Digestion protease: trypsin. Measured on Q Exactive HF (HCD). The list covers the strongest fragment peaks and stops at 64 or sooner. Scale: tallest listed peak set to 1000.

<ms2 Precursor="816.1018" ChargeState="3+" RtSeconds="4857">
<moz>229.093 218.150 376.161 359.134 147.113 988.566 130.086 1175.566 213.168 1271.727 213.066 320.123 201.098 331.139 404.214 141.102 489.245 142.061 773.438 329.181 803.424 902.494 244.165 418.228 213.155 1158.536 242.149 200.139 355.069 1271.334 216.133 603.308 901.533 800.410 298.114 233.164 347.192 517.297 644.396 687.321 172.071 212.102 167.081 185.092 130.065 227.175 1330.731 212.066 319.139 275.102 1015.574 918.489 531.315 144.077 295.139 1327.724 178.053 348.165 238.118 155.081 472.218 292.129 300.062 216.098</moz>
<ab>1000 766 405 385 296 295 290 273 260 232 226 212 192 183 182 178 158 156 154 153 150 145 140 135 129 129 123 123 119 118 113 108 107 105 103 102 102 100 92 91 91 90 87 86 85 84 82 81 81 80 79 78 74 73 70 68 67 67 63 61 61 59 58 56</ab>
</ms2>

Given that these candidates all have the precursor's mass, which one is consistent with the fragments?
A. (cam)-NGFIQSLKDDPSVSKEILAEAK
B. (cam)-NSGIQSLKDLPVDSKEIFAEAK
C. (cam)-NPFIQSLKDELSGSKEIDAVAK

(A)
Matching the b and y ions to the spectrum gives 15 for A, 6 for B and 3 for C.

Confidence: strong, 85%
Assigned peaks: 229.093 -> b2 | 218.150 -> y2 | 376.161 -> b3 | 359.134 -> b3-NH3 | 147.113 -> y1 | 988.566 -> y9 | 130.086 -> y1-NH3 | 1175.566 -> b10 | 1271.727 -> y12 | 201.098 -> a2 | 489.245 -> b4 | 773.438 -> y7 | 329.181 -> y3-H2O | 418.228 -> y4 | 1158.536 -> b10-NH3 | 242.149 -> int. IQ | 200.139 -> y2-H2O | 216.133 -> int. SK | 901.533 -> y8 | 347.192 -> y3 | 644.396 -> y6 | 172.071 -> b1 | 167.081 -> int. PS-H2O | 185.092 -> int. PS | 227.175 -> int. IL | 212.066 -> b2-NH3 | 531.315 -> y5 | 144.077 -> a1 | 348.165 -> a3 | 472.218 -> b4-NH3 | 216.098 -> int. QS